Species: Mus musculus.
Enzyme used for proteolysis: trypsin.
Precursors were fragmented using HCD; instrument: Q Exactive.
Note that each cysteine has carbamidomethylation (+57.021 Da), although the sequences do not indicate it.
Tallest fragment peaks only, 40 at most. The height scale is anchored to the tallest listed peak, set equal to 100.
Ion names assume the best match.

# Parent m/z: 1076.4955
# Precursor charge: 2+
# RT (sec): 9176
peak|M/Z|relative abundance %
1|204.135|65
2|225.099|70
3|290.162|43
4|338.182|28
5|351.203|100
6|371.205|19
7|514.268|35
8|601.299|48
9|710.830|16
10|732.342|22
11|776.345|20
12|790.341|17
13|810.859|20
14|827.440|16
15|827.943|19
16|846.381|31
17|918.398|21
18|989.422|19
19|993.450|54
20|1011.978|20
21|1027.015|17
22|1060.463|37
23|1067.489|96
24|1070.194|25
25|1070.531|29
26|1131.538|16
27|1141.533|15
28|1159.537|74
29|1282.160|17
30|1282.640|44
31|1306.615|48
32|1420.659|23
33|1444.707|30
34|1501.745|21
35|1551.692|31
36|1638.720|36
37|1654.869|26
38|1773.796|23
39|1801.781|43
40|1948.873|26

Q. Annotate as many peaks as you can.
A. y2 (204.14) | y3 (351.20) | y4 (514.27) | y5 (601.30) | y6 (732.34) | y7 (846.38) | y8 (993.45) | y18++ (1011.98) | b6 (790.34) | b8 (918.40) | b9 (989.42) | b10 (1060.46) | b11 (1159.54) | b12 (1306.62) | b13 (1420.66) | b13++ (710.83) | b14 (1551.69) | b14++ (776.35) | b15 (1638.72) | b16 (1801.78) | b17 (1948.87) | y14-NH3 (1501.75) | b11-H2O (1141.53) | b15-H2O++ (810.86) | a11 (1131.54) | a16 (1773.80) | parent-H2O++ (1067.49)

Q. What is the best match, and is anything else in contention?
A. ECLACRGAAAVFNMSYFGK
Estimated confidence: 98%

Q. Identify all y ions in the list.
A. y2, y3, y4, y5, y6, y7, y8 and y18.